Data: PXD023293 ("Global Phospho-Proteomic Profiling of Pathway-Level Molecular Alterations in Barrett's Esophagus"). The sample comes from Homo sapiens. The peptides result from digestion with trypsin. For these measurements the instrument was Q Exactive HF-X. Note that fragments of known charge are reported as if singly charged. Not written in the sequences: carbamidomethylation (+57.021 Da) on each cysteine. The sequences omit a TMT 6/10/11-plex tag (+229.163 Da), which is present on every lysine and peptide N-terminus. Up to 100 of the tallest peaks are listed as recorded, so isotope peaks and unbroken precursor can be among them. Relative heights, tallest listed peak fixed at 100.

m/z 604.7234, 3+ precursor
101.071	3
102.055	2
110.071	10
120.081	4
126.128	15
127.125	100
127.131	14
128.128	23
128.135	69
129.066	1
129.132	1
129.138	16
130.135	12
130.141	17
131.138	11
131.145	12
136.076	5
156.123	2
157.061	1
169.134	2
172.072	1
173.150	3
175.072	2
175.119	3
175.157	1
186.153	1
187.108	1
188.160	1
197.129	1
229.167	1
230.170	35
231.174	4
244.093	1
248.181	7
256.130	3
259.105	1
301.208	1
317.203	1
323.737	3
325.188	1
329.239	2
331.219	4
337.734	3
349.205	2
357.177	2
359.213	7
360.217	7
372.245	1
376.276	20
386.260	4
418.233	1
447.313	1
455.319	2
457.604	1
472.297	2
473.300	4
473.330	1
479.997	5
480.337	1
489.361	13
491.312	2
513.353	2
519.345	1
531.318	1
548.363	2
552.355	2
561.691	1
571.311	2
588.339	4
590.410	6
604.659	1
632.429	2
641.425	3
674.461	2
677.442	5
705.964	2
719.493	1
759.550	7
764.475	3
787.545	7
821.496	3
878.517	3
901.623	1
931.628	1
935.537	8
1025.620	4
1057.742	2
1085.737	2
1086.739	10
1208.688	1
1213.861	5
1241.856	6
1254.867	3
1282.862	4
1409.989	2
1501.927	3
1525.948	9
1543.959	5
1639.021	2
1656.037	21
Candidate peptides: {"SKLPKPVQDL": "possible, 55%"}
Precursor neutral mass: 1811.148 Da
Fragment matches:
127.125 → reporter ion
128.135 → reporter ion
230.170 → whole tag
128.128 → reporter ion
130.141 → reporter ion
129.138 → reporter ion
126.128 → reporter ion
127.131 → reporter ion
130.135 → reporter ion
131.145 → reporter ion
131.138 → reporter ion
759.550 → a3
787.545 → b3
1241.856 → b5
1213.861 → a5
231.174 → whole tag iso1
1025.620 → y7
337.734 → b2^2
101.071 → imm(Q)
357.177 → y3-H2O
571.311 → y5
674.461 → b2
317.203 → b1
129.132 → reporter ion
719.493 → b7^2